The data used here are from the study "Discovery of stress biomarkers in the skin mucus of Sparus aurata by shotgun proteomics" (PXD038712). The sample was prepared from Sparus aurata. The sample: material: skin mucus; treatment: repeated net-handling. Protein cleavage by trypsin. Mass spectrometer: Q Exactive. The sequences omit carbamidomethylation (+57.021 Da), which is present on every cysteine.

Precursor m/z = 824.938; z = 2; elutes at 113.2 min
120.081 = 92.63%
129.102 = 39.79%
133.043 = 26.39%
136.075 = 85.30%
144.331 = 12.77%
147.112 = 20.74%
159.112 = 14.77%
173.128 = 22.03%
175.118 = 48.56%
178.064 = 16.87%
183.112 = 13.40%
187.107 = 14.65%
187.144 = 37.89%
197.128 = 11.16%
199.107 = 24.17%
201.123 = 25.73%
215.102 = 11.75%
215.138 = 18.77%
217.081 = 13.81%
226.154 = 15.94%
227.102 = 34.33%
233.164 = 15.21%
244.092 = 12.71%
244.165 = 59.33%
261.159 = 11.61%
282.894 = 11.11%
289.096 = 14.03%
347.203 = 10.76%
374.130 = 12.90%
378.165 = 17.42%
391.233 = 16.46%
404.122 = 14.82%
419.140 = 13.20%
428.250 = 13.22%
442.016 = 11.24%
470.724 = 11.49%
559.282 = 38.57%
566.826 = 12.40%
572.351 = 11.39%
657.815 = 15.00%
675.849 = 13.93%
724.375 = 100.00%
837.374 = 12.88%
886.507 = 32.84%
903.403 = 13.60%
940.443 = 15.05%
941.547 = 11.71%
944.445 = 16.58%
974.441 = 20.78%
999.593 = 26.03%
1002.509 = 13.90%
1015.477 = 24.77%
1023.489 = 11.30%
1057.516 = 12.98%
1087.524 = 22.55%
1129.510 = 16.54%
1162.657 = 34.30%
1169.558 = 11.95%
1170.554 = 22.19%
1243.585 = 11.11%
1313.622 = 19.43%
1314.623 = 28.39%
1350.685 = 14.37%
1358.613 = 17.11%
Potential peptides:
* GSNDLYLSQVAQVVR (confidence 90%)
* VTPPEGYDVVTVFPK isolated at M+1 (confidence 5%)
The evidence is split between these peptides.
Molecular formula: C71H117N21O24
Matched intensity: 17%
Source protein: Cystatin-C-like (LOC115596309, A0A671YRD3)
Residues: 48-62
Measured neutral mass: 1647.861 Da
Stretches of unproven order: G1-D4, S8-V10, A11-V14
What each peak is (best match): y(1) 175.118 | y(5) 572.351 | y(8) 886.507 | y(9) 999.593 | y(10) 1162.657 | b(4) 374.130 | imm. Y 136.075
Looks chimeric with: SVFPELANNNEWAR/2 at m/z 823.90, with b(2) 187.107 | y(7) 903.403 | y(8) 974.441 | y(9) 1087.524 | y(11) 1313.622